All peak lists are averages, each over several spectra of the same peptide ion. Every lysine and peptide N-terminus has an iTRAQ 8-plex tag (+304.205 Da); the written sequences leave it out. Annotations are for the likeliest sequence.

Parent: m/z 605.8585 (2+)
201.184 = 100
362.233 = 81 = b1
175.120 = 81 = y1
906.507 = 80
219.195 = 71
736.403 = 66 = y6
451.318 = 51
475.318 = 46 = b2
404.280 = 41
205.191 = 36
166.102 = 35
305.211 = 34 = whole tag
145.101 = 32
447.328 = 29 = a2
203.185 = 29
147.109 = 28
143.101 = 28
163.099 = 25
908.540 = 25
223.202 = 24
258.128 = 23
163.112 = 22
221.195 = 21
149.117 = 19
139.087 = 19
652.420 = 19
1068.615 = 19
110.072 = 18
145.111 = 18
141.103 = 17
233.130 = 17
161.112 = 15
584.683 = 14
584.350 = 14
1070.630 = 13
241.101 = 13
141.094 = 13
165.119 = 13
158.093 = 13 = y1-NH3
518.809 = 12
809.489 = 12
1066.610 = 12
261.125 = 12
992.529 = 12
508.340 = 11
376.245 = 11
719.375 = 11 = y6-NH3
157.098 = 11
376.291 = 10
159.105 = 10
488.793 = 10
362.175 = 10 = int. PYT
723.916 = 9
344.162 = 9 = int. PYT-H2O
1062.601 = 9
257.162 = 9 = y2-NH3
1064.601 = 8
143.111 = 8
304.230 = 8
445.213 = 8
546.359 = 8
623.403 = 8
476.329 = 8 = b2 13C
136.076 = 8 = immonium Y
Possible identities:
* GIPYTTVR | 0.90
Formula: C48[13C]7H91N14[15N]O15 | Share of listed intensity explained: 27% | Protein's organism: Escherichia coli

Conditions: Source organism: Escherichia coli. Tandem mass spectra were obtained by HCD.